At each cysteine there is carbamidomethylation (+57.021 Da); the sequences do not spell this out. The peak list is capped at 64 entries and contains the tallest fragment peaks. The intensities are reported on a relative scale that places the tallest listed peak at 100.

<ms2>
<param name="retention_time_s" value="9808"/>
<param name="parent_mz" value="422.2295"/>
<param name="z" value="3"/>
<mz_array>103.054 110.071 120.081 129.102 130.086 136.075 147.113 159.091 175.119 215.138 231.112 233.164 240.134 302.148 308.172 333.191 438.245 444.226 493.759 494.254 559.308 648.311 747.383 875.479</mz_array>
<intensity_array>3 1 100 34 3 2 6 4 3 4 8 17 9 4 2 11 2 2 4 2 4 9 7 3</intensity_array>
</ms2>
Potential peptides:
* FLEKVWEWK	confident
Molecular formula: C64H89N13O14 | Calculated mass: 1263.6652 Da | Mass error: +1.2 ppm | Explained intensity: 85% | Backbone bonds with an ion: 6 of 8 | Source protein: Valine--tRNA ligase (valS, Q88P76) | Protein positions: 107-115 | Organism: Pseudomonas putida | Order taken from the database: L2-E3, W6-E7
Peak annotations: y1+ = 147.113, y2+ = 333.191, y4+ = 648.311, y5+ = 747.383, y6+ = 875.479, y6++ = 438.245, y8++ = 559.308, y1-H2O+ = 129.102, y1-NH3+ = 130.086, y3-H2O+ = 444.226, y7-H2O++ = 493.759, y7-NH3++ = 494.254, a2+ = 233.164, imm F = 120.081, imm W = 159.091

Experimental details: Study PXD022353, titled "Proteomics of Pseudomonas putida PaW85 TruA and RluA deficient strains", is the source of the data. Sample organism: Pseudomonas putida KT2440. The sample: strain: PaW85 (KT2440 isogenic); material: whole cells; genotype: wild type; medium: M9 glucose + casamino acids; time: mid-log phase. Digestion: trypsin. Instrument = LTQ Orbitrap XL.